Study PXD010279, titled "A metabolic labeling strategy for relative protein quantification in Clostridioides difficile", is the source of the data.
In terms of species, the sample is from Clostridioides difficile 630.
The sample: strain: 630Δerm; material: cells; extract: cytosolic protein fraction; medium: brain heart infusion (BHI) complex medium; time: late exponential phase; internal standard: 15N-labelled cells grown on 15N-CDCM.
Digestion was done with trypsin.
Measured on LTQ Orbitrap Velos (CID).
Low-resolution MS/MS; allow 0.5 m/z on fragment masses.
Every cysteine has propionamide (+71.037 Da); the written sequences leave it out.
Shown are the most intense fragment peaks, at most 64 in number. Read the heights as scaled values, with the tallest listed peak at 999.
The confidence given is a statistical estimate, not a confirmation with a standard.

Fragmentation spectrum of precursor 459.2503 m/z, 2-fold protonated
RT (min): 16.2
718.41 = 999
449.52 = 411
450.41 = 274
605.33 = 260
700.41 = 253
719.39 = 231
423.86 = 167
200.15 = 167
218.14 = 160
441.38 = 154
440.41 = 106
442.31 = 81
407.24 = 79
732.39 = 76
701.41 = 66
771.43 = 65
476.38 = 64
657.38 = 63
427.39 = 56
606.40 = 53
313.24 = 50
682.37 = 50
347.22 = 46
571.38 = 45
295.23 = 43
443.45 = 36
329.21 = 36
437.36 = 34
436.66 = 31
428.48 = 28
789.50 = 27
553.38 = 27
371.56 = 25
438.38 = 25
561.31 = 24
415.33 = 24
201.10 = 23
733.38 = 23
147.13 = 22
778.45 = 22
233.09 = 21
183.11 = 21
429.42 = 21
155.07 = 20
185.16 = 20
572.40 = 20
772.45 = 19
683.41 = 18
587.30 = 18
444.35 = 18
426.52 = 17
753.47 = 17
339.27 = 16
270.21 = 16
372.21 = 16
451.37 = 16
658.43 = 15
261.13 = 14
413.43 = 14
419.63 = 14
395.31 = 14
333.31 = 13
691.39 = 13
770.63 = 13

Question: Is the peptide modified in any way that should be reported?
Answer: Negative.

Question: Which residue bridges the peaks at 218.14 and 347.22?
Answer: Delta = 129.08; match: glutamate (E) (residue mass 129.04).

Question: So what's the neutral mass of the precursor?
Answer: 916.486 Da, found by subtracting 1.00728 from the m/z and multiplying the difference by 2.

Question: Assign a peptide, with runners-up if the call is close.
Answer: AKLEEEAK
Certainty: confident

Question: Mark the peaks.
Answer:
- y1, 147.13
- b2-NH3, 183.11
- b2, 200.15
- y2, 218.14
- b3-H2O, 295.23
- b3, 313.24
- y3-H2O, 329.21
- y3, 347.22
- y7^2+, 423.86
- b4, 442.31
- y4, 476.38
- b5-H2O, 553.38
- b5, 571.38
- b5 13C, 572.40
- y5, 605.33
- y5 13C, 606.40
- b6-H2O, 682.37
- b6, 700.41
- y6, 718.41
- y6 13C, 719.39
- b7, 771.43
- b7 13C, 772.45

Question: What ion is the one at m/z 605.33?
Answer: What appears at m/z 605.33 is y5, namely the last 5 residues (EEEAK), charge 1+.

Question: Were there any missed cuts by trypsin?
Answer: Yes, 1: after K2.

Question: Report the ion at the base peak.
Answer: The ion at m/z 718.41 is y6, corresponding to the last 6 residues (LEEEAK), charge 1+.